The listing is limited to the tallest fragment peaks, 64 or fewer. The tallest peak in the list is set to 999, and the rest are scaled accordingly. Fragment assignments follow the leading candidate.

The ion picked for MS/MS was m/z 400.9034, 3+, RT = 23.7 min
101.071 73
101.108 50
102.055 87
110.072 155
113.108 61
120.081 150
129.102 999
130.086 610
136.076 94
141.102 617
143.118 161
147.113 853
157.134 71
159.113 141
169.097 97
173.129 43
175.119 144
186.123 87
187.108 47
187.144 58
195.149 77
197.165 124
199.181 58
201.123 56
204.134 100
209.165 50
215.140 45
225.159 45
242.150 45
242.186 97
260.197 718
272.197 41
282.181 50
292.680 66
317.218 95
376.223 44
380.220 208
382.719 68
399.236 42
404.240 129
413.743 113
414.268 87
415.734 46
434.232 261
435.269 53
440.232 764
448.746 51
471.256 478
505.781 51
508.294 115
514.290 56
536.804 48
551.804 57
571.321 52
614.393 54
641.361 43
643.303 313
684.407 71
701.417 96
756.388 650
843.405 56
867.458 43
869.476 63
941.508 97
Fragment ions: {"101.108": "imm(K)", "102.055": "imm(E)", "129.102": "y1-H2O", "130.086": "y1-NH3", "141.102": "b2-H2O²⁺", "147.113": "y1", "186.123": "b1", "242.186": "y2-H2O", "260.197": "y2", "282.181": "b2-NH3", "292.680": "b4²⁺", "399.236": "int(LER)", "413.743": "b6²⁺", "471.256": "b7²⁺", "508.294": "y8²⁺", "941.508": "b7"}
Leading candidate: (+57.02)-KLERLEDLK (toss-up, 45%); alternatively K(+57.02)LERLEDLK (long shot, 25%)
Too few site-determining ions to place the modification firmly.

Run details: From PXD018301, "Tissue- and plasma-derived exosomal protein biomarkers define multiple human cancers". Organisms in this study: Homo sapiens and Mus musculus. Conditions of this sample: strain: 4T1 (breast cancer cell line); material: exosomes from cell culture supernatant; extract: sequential ultracentrifugation, tryptic digest. Digestion was done with trypsin. Frag. method: HCD.